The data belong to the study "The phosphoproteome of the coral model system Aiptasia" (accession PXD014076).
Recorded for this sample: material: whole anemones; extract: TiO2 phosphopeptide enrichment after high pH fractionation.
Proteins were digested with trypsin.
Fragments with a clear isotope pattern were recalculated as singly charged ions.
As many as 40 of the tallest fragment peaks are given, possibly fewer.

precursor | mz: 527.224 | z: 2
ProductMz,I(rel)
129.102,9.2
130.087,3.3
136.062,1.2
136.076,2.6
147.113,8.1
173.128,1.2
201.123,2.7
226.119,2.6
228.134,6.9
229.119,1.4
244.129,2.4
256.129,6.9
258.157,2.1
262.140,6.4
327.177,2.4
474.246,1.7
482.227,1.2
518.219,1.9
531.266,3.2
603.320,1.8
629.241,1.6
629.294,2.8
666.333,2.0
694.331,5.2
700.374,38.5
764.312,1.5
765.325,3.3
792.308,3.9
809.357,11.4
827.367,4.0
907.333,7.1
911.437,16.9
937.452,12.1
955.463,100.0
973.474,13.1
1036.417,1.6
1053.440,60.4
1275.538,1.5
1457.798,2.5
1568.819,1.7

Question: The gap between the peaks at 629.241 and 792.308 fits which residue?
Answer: The step is 163.067; tyrosine (Y) has residue mass 163.063 and matches it.

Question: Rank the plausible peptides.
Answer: RTS[+79.9663]FGYDK - 95%

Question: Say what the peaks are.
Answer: y1-H2O at 129.102; y1-NH3 at 130.087; immonium Y at 136.076; y1 at 147.113; y2-H2O at 244.129; b2 at 258.157; y2 at 262.140; b3-H3PO4 at 327.177; b4-H3PO4 at 474.246; y4 at 482.227; p-H2O 2+ at 518.219; b5-H3PO4 at 531.266; b5 at 629.241; y5 at 629.294; b6-H3PO4 at 694.331; a6 at 764.312; b6 at 792.308; b7-H3PO4 at 809.357; b7 at 907.333; p at 1053.440

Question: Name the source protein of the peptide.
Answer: Uncharacterized protein (A0A913XKE9), residues 946 to 953; it is shared, with other genes numbering 1.

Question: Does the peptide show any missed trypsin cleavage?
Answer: The enzyme failed to cut after R1, giving a count of 1.

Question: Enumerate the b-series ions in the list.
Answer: b2, b5, b6 and b7.